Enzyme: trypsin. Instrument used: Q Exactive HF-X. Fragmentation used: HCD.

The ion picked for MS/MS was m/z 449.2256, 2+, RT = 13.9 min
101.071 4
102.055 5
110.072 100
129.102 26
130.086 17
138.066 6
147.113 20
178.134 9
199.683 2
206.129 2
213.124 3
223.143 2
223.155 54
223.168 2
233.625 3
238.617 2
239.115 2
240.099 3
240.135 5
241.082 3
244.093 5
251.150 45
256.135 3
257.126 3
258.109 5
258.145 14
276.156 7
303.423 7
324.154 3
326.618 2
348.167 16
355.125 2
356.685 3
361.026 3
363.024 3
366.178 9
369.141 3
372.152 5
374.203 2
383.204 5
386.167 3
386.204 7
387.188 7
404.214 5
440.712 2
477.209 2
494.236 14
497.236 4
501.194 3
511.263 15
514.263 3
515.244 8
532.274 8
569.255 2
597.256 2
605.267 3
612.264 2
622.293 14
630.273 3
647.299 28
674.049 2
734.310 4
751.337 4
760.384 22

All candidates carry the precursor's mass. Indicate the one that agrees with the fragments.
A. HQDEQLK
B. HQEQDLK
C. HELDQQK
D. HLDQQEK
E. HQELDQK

The answer is D.

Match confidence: very high
Marked peaks:
mz,ion
147.113,y1
276.156,y2
404.214,y3
532.274,y4
647.299,y5
324.154,y5²⁺
760.384,y6
251.150,b2
366.178,b3
494.236,b4
622.293,b5
751.337,b6
129.102,y1-H2O
130.086,y1-NH3
258.145,y2-H2O
386.204,y3-H2O
387.188,y3-NH3
514.263,y4-H2O
515.244,y4-NH3
630.273,y5-NH3
348.167,b3-H2O
477.209,b4-NH3
238.617,b4-H2O²⁺
605.267,b5-NH3
734.310,b6-NH3
223.155,a2
440.712,precursor-NH3²⁺
240.099,internal QE-H2O
244.093,internal DQ
257.126,internal QQ
258.109,internal QE
372.152,internal DQQ
386.167,internal QQE
501.194,internal DQQE
101.071,immonium Q
102.055,immonium E
110.072,immonium H